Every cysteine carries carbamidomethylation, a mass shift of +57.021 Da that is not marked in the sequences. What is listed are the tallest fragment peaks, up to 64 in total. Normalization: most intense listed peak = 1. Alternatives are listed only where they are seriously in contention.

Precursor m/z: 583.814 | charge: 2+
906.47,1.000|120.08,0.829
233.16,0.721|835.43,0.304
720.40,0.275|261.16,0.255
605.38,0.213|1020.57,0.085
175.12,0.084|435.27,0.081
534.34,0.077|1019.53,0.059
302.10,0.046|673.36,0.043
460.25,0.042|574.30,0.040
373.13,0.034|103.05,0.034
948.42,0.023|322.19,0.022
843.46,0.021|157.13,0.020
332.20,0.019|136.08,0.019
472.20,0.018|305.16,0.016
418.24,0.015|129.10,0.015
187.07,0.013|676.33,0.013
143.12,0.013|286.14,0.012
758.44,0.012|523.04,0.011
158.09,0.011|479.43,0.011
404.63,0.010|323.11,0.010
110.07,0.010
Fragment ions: 175.12 y1 +R, 322.19 y2 +F, 435.27 y3 +L, 534.34 y4 +V, 605.38 y5 +A, 720.40 y6 +D, 835.43 y7 +D, 906.47 y8 +A, 261.16 b2 +FL, 332.20 b3 +A, 158.09 y1-NH3, 305.16 y2-NH3, 418.24 y3-NH3, 233.16 a2, 187.07 int. AD, 286.14 int. DAV, 302.10 int. ADD, 373.13 int. ADDA, 120.08 imm(F)
Best match: FLADDAVLFR (high)
Calculated monoisotopic mass: 1165.6132 Da
Matched intensity: 89%
Cleavages seen: 8 of 9
Protein: Dynein heavy chain at 16F (Dhc16F, Q9VWZ3)
Organism: Drosophila melanogaster
Stretches of unproven order: F1-L2

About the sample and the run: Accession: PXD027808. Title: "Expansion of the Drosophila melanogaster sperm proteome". The biological source of the sample is Drosophila melanogaster. Experimental condition: strain: w1118; material: sperm from seminal vesicles; time: 7 days old; medium: cornmeal medium. Enzyme: trypsin. Note that the instrument was Q Exactive.